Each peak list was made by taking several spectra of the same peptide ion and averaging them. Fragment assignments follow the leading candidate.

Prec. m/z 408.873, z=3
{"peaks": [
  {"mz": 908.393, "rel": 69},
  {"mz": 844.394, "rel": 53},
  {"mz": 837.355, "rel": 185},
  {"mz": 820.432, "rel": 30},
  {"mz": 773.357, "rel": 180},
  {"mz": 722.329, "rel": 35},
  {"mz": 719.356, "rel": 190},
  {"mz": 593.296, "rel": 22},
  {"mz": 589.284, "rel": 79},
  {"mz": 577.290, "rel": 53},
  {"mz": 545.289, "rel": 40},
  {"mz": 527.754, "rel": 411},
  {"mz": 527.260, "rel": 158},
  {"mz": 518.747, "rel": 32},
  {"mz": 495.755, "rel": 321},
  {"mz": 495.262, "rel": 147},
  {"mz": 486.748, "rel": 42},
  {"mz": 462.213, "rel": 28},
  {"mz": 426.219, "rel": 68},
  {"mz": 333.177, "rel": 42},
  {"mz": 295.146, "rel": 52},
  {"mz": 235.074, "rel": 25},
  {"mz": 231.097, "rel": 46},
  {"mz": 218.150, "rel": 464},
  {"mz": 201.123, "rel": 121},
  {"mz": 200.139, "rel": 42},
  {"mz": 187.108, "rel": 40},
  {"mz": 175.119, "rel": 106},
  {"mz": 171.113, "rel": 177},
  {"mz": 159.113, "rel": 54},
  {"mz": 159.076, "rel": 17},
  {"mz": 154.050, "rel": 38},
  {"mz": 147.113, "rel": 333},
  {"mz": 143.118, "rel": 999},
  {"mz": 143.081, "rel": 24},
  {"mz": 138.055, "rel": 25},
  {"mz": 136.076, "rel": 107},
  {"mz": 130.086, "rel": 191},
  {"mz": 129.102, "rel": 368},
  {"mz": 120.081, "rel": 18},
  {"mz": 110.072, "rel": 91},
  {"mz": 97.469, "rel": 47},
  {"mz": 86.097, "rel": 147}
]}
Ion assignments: y1 147.11, y2 218.15, y3 333.18, y5 593.30, y7 820.43, y9++ 527.75, y10++ 577.29, b2 171.11, y1-H2O 129.10, y1-NH3 130.09, y2-H2O 200.14, y2-NH3 201.12, y9-CH4SO++ 495.76, y9-H2O++ 518.75, y10-CH4SO++ 545.29, a2 143.12, int(VS-CO) 159.11, int(VS) 187.11, int(SM[Oxidation]) 235.07, int(SM[Oxidation]AR) 462.21, Y immonium 136.08
Plausible peptides:
- AVSM[Oxidation]ARPYN[Deamidated]AK - 99%
Modifications: oxidation on M4 and deamidation on N9
Elemental formula: C52H85N15O17S
Explained intensity: 68%
Backbone bonds with an ion: 7 of 10
Protein match: Universal stress protein A (uspA, P0AED0)
Protein's organism: Escherichia coli
Residues the ladder does not order: S3-M4, A5-R6, P7-Y8

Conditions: Species of origin: Escherichia coli. Fragmentation used: HCD.